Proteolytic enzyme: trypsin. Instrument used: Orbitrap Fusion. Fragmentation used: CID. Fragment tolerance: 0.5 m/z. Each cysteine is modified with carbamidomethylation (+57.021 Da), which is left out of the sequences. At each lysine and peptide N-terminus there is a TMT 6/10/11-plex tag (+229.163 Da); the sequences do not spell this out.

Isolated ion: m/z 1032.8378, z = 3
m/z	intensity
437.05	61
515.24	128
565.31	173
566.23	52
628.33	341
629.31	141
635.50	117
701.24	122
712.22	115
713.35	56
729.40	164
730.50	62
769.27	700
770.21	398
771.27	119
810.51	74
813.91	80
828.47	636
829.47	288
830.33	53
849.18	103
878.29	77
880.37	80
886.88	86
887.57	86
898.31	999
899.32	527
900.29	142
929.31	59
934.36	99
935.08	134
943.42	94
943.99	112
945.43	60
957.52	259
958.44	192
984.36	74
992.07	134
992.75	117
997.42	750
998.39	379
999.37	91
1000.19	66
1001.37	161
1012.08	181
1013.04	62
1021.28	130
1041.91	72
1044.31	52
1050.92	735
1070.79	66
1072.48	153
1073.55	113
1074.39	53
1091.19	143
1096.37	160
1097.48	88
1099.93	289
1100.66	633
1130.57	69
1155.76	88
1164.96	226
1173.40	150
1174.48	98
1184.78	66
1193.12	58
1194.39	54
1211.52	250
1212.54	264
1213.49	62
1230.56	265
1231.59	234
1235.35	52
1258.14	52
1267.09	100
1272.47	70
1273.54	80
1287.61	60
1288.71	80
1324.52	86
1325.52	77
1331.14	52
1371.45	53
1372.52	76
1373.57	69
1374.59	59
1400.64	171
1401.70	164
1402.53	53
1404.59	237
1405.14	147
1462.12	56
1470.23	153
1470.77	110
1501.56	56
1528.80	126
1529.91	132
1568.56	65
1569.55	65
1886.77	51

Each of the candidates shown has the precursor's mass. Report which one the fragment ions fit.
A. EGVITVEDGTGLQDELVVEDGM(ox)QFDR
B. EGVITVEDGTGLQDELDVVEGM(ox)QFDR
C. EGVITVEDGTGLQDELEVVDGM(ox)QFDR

Best fit: B
Matches among the b and y ions: 24 for A, 27 for B and 24 for C.

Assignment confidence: 99%
Matched peaks:
- y3, 437.05
- b3, 515.24
- y4, 565.31
- y4+i, 566.23
- b4, 628.33
- b4+i, 629.31
- y5, 712.22
- y5+i, 713.35
- b5, 729.40
- b5+i, 730.50
- y6, 769.27
- y6+i, 770.21
- b6-H2O, 810.51
- b6, 828.47
- b6+i, 829.47
- y14^2, 849.18
- y7-H2O, 880.37
- b15^2, 886.88
- y7, 898.31
- y7+i, 899.32
- y16^2 or b16-H2O^2, 934.36
- b16^2, 943.42
- b7, 957.52
- b7+i, 958.44
- y17^2, 984.36
- b17-H2O^2, 992.07
- y8, 997.42
- y8+i, 998.39
- b17^2, 1001.37
- b18^2, 1050.92
- b8, 1072.48
- b8+i, 1073.55
- b19-H2O^2, 1091.19
- y9, 1096.37
- y9+i, 1097.48
- b19^2, 1099.93
- b20-H2O^2, 1155.76
- b20^2, 1164.96
- b21^2, 1193.12
- y10-NH3, 1194.39
- y10, 1211.52
- b10-H2O, 1212.54
- b10-H2O+i, 1213.49
- b10, 1230.56
- b10+i, 1231.59
- b22^2, 1267.09
- b11, 1287.61
- y11, 1324.52
- y11+i, 1325.52
- b12, 1400.64
- b12+i, 1401.70
- b24^2, 1404.59
- b13, 1528.80
- b13+i, 1529.91
- y13, 1568.56
- y13+i, 1569.55